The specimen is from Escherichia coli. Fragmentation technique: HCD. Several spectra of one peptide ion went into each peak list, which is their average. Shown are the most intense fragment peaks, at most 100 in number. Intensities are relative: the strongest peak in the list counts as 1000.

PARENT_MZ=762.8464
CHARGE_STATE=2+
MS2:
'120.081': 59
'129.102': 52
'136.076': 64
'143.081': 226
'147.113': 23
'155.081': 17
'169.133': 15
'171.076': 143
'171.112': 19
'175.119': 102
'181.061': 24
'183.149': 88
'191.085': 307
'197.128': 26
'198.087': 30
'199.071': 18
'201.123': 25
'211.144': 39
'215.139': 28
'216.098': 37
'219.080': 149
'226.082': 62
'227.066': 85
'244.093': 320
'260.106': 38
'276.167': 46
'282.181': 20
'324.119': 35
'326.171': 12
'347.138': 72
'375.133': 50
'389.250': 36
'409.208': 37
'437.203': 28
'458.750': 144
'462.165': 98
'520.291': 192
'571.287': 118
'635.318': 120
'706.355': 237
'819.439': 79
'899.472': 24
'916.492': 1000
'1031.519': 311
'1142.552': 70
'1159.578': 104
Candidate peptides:
- MSM[Oxidation]QDPIADMLTR	95%
Molecular formula: C61H105N17O22S3 | Theoretical neutral mass: 1523.6782 Da | Cleavages seen: 11 of 12
Annotation: y1 175.119, int PI-CO 183.149, a2 191.085, int LT-H2O 197.128, int PI 211.144, int LT 215.139, int QD-CO 216.098, b2 219.080, int QD 244.093, y2 276.167, int PIA 282.181, int DPI 326.171, y3 389.250, y8^2 458.750, y4 520.291, y10-H2O^2 571.287, y5 635.318, y6 706.355, y7 819.439, y8-NH3 899.472, y8 916.492, y9 1031.519, y10-NH3 1142.552, y10 1159.578